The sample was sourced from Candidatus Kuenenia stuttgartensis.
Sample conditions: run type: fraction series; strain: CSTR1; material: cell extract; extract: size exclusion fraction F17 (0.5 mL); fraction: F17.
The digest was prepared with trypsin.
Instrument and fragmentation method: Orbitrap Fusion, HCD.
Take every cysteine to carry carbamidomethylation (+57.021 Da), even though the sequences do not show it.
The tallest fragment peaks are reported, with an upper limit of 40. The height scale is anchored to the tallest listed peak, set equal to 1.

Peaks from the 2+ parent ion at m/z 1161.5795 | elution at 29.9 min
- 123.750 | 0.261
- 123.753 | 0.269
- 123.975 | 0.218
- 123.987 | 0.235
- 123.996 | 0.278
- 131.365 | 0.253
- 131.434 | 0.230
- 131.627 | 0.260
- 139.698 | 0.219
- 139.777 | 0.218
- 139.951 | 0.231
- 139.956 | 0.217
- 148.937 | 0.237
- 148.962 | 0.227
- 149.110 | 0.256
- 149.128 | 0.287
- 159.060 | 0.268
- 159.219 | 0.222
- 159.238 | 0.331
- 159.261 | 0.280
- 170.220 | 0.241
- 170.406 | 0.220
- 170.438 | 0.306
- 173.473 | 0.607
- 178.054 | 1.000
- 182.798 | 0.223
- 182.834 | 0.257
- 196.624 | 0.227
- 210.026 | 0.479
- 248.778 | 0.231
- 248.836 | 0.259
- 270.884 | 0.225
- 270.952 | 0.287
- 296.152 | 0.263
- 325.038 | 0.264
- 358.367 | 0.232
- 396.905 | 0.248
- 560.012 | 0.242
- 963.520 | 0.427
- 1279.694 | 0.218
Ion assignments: 963.520 y9, 1279.694 y12 +TSK
Candidate peptides:
1) VGSMLCTFFTSKPVVDYATAK, about even
Precursor neutral mass: 2321.144 Da